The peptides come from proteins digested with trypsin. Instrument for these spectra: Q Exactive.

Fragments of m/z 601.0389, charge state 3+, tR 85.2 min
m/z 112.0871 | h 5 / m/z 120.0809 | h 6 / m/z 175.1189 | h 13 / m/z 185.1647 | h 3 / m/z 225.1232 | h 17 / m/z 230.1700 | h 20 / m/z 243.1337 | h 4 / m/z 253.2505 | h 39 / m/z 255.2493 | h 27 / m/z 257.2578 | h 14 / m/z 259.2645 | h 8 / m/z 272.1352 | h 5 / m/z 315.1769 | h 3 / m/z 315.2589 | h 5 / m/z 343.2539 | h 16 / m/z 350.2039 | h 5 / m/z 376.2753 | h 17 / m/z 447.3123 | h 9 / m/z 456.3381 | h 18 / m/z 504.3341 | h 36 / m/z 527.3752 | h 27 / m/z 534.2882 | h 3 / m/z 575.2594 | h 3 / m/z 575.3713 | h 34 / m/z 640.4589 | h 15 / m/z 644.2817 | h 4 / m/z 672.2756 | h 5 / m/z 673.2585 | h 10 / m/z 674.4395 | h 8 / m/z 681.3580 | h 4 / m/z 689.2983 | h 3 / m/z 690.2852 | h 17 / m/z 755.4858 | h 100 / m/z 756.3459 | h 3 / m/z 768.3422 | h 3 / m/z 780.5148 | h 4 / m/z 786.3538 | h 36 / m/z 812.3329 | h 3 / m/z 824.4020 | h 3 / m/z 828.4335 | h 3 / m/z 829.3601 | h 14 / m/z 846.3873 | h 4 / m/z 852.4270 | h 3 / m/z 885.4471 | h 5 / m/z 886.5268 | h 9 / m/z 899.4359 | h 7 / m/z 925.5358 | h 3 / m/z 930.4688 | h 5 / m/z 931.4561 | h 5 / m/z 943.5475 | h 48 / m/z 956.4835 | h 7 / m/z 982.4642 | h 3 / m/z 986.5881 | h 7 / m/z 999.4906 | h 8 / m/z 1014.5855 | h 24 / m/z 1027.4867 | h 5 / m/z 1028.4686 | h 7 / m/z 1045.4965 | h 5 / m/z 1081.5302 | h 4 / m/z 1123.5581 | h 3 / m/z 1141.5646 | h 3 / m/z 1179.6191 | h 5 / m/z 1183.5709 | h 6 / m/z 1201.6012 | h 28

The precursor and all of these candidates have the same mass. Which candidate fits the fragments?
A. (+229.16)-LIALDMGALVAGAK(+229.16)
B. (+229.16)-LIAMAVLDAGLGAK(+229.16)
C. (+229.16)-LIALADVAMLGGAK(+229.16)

It's A: (+229.16)-LIALDMGALVAGAK(+229.16). Matched fragment ions of the b and y series: 13 for A, 7 for B and 8 for C.

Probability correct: 0.99
Fragment annotation: 755.4858 is b5; 943.5475 is b7; 504.3341 is y3; 575.3713 is y4; 527.3752 is b3; 1014.5855 is b8; 230.1700 is tag ion; 456.3381 is b2; 376.2753 is y1; 343.2539 is b1; 640.4589 is b4; 886.5268 is b6; 447.3123 is y2; 674.4395 is y5; 986.5881 is a8; 315.2589 is a1; 925.5358 is b7-18